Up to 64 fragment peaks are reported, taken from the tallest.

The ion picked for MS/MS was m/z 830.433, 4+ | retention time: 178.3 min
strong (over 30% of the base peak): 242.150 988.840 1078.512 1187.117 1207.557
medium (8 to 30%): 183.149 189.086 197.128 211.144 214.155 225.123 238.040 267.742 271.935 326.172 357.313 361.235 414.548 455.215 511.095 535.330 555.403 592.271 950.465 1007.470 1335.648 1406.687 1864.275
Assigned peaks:
m/z 950.465: y8
m/z 1007.470: y9 +G
m/z 1078.512: y10 +A
m/z 1207.557: y11 +E
m/z 1335.648: y12 +K
m/z 1406.687: y13 +A
m/z 1187.117: y22²⁺
m/z 988.840: y27³⁺
m/z 242.150: b2 +IQ
m/z 225.123: b2-NH3
m/z 214.155: a2
m/z 183.149: internal IP-CO
m/z 211.144: internal IP
m/z 326.172: internal PLD
m/z 455.215: internal PLDE
m/z 592.271: internal PLDEH
Possible peptides: {"IQIPLDEHPTIEQLTALAKEAGFEGEIAER": "90%"}
Chemical formula: C147H236N38O49
From protein: Citrate lyase, subunit1 (CT1089, Q8KDG1)
Taxon: Chlorobaculum tepidum
Precursor neutral mass: 3317.703 Da
Order not shown by the fragments: I1-Q2, P4-H8, P9-L17, F23-R30

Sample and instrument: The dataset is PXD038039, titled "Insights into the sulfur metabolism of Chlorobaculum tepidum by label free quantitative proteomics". Organism: Chlorobaculum tepidum TLS. Conditions of this sample: material: whole cell lysate; time: 40 hours post incubation. The proteins had been digested by trypsin. The method of fragmentation was HCD.